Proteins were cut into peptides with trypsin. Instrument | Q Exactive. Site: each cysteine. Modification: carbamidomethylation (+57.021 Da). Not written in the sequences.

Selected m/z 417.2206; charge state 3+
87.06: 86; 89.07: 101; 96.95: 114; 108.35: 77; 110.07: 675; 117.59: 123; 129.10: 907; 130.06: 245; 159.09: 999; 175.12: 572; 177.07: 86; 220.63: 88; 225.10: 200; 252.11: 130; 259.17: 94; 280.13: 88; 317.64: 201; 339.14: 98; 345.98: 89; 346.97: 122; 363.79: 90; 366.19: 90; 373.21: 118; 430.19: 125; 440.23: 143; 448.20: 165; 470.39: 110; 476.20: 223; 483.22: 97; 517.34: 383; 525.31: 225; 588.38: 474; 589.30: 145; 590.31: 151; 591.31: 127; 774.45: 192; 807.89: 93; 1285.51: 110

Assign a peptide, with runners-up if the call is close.
* GGHSHWATIKR, 0.99

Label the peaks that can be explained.
| m/z | ion |
|---|---|
| 159.09 | Imm-W |
| 110.07 | Imm-H |
| 175.12 | y(1) |
| 588.38 | y(5) |
| 517.34 | y(4) |
| 476.20 | b(5) |
| 225.10 | internal HS |
| 774.45 | y(6) |
| 448.20 | a(5) |
| 252.11 | b(3) |
| 339.14 | b(4) |
| 259.17 | y(4)²⁺ |
| 87.06 | a(2) |

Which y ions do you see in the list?
y1, y4, y5 and y6.